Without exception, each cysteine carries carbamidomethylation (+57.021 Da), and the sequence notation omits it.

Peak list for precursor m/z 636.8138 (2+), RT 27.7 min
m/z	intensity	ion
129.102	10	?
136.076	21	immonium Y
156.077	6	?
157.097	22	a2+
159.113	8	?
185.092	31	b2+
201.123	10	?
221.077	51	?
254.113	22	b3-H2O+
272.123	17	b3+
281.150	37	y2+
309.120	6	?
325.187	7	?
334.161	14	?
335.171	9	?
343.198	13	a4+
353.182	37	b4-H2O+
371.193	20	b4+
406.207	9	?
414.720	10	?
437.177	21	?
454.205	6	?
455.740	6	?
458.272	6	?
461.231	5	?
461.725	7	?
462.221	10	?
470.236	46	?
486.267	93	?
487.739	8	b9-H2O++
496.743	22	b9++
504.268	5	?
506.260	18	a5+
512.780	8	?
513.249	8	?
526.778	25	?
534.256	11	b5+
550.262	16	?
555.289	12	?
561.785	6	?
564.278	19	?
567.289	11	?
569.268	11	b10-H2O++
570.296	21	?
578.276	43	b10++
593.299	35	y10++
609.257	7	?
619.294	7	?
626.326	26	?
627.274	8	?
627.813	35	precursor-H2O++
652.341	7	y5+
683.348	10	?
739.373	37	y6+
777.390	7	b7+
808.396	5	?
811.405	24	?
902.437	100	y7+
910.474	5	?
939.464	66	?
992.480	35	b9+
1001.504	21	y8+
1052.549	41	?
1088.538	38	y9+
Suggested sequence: SPSVYSRSQYV, probability 99%
PTMs: none
Molecular formula: C56H85N15O19
Monoisotopic mass: 1271.6146 Da
Error: -1.2 ppm
Measured neutral mass: 1271.613 Da
Residues the ladder does not order: S8-Q9

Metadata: Sample details: run type: standard. These are HCD spectra. Material: synthetic peptides.